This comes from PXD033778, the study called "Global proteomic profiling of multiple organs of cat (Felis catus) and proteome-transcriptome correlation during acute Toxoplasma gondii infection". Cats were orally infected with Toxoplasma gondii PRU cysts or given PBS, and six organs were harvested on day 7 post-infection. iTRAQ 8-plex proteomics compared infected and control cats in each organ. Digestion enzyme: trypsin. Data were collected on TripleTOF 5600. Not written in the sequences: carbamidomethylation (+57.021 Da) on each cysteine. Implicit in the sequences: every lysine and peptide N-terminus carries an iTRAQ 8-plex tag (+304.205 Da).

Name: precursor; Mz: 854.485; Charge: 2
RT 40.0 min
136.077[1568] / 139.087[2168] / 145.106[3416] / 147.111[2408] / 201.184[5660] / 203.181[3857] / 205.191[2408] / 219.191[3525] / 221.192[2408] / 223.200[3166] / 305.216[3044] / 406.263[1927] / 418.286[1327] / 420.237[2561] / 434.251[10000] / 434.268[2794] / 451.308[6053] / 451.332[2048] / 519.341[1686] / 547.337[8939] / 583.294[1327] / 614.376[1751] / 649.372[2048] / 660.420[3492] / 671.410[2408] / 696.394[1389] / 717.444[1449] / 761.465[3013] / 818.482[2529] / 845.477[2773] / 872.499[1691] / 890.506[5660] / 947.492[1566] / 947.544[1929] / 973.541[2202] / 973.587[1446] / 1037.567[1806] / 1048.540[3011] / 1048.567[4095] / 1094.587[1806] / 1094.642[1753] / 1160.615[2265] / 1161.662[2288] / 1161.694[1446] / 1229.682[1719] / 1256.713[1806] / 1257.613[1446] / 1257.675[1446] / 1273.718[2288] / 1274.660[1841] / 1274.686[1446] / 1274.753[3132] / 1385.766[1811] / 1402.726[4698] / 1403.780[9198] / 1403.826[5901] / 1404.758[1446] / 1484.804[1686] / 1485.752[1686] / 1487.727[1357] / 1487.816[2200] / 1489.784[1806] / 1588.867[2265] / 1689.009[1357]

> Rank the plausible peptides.
ELLTEFGYK 0.99

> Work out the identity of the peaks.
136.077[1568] imm(Y) / 139.087[2168] unknown / 145.106[3416] unknown / 147.111[2408] unknown / 201.184[5660] unknown / 203.181[3857] unknown / 205.191[2408] unknown / 219.191[3525] unknown / 221.192[2408] unknown / 223.200[3166] unknown / 305.216[3044] unknown / 406.263[1927] a1 / 418.286[1327] unknown / 420.237[2561] unknown / 434.251[10000] b1 / 434.268[2794] unknown / 451.308[6053] unknown / 451.332[2048] unknown / 519.341[1686] a2 / 547.337[8939] b2 / 583.294[1327] unknown / 614.376[1751] y2 / 649.372[2048] unknown / 660.420[3492] b3 / 671.410[2408] y3 / 696.394[1389] unknown / 717.444[1449] unknown / 761.465[3013] b4 / 818.482[2529] y4 / 845.477[2773] parent-H2O++ / 872.499[1691] b5-H2O / 890.506[5660] b5 / 947.492[1566] unknown / 947.544[1929] unknown / 973.541[2202] unknown / 973.587[1446] unknown / 1037.567[1806] b6 / 1048.540[3011] unknown / 1048.567[4095] y6 / 1094.587[1806] b7 / 1094.642[1753] unknown / 1160.615[2265] unknown / 1161.662[2288] y7 / 1161.694[1446] unknown / 1229.682[1719] unknown / 1256.713[1806] y8-H2O / 1257.613[1446] unknown / 1257.675[1446] b8 / 1273.718[2288] unknown / 1274.660[1841] unknown / 1274.686[1446] unknown / 1274.753[3132] y8 / 1385.766[1811] unknown / 1402.726[4698] unknown / 1403.780[9198] unknown / 1403.826[5901] unknown / 1404.758[1446] unknown / 1484.804[1686] unknown / 1485.752[1686] unknown / 1487.727[1357] unknown / 1487.816[2200] unknown / 1489.784[1806] unknown / 1588.867[2265] unknown / 1689.009[1357] unknown